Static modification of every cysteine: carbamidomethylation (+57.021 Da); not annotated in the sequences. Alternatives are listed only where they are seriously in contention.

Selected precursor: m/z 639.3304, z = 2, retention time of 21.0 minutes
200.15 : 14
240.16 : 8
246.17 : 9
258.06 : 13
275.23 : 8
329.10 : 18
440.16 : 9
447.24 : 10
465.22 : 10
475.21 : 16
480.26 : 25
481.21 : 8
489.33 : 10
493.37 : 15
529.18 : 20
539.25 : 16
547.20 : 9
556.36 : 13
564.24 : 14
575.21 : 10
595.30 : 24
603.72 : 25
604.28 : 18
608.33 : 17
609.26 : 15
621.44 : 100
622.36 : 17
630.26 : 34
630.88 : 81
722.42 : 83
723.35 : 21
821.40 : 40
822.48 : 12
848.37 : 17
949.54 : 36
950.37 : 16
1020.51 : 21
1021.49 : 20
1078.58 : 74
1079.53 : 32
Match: AKEQVNQSFAR, 99%
Formula: C54H88N18O18
Monoisotopic mass: 1276.6524 Da
Precursor error: -4.8 ppm
Explained intensity: 53%
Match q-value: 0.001
Source protein: Magnesium transporter (AB1Y20_021554, A0AB34JMI6)
Protein positions: 332-342
Order not shown by the fragments: S8-F9, A10-R11
Marked peaks: 246.17 y2; 480.26 y4; 608.33 y5; 722.42 y6; 821.40 y7; 949.54 y8; 475.21 y8^2; 1078.58 y9; 604.28 y10^2; 200.15 b2; 329.10 b3; 556.36 b5; 440.16 b4-17; 539.25 b5-17; 630.26 precursor-18^2; 481.21 y4 isotope; 723.35 y6 isotope; 822.48 y7 isotope; 950.37 y8 isotope; 1079.53 y9 isotope

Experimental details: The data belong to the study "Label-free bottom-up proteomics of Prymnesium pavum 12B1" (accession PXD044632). Species sampled: Prymnesium parvum. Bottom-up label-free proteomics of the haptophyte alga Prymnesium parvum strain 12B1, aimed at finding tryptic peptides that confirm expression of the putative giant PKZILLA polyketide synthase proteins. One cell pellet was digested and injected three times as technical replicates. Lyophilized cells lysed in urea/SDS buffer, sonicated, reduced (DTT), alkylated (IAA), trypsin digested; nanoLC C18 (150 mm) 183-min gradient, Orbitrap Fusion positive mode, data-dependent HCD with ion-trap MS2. Recorded for this sample: strain: 12B1; material: lyophilized cell pellet; extract: tryptic peptides (urea/SDS lysate). The enzyme used for digestion was trypsin. Instrument: Orbitrap Fusion (fragmentation by CID). The fragment scans are low resolution (about ±0.5 m/z).